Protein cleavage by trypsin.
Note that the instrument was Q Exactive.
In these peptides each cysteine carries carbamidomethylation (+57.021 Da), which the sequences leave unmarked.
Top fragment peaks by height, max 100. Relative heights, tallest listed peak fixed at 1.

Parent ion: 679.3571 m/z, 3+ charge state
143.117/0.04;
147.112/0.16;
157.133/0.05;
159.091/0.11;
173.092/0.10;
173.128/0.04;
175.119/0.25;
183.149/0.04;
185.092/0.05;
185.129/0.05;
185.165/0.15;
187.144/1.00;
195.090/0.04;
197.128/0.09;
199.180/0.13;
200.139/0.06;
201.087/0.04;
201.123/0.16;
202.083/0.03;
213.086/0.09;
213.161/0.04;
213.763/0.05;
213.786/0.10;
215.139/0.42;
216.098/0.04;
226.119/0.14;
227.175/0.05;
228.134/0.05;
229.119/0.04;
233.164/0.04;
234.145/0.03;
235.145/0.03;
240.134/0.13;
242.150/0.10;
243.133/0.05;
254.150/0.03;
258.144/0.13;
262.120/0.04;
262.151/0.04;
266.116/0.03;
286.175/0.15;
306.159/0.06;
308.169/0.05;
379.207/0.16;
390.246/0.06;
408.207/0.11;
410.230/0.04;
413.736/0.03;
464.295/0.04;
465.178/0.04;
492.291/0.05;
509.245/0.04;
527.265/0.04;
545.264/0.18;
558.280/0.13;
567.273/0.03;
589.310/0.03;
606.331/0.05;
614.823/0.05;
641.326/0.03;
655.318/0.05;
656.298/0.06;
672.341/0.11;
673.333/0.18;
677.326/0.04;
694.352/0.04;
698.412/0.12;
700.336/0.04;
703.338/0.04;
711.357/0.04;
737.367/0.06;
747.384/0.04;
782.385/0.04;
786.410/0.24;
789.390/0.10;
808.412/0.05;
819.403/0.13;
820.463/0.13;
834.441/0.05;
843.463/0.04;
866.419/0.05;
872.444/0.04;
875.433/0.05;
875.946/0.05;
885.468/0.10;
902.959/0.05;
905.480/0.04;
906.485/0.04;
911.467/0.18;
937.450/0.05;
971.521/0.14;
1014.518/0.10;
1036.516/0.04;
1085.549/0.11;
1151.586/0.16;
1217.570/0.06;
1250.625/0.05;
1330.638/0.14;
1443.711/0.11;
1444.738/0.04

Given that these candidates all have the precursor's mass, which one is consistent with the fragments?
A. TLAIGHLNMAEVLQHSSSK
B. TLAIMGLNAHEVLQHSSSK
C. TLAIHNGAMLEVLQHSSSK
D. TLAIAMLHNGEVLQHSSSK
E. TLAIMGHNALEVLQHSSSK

A (TLAIGHLNMAEVLQHSSSK). Matching b and y ions: 18 for A, 14 for B, 14 for C, 14 for D and 14 for E.

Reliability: firm, 99%
Identified fragments: y1 at 147.112; int(LA-CO) at 157.133; int(AE-CO) at 173.092; int(LA) at 185.129; int(VL-CO) at 185.165; a2 at 187.144; b2-H2O at 197.128; int(LN-CO) at 200.139; int(AE) at 201.087; int(EV-CO) at 201.123; int(VL) at 213.161; b2 at 215.139; int(LN) at 228.134; int(EV) at 229.119; y2 at 234.145; int(LQ) at 242.150; b3 at 286.175; int(IGH) at 308.169; int(LQH) at 379.207; y4 at 408.207; y5-H2O at 527.265; y5 at 545.264; y6-H2O at 655.318; y6-NH3 at 656.298; y6 at 673.333; y14-NH3 2+ at 782.385; y7 at 786.410; y15 2+ at 819.403; b8 at 820.463; y16 2+ at 875.946; y8 at 885.468; y17-NH3 2+ at 902.959; y17 2+ at 911.467; y9 at 1014.518; y10 at 1085.549; b11 at 1151.586; y12 at 1330.638; y13 at 1443.711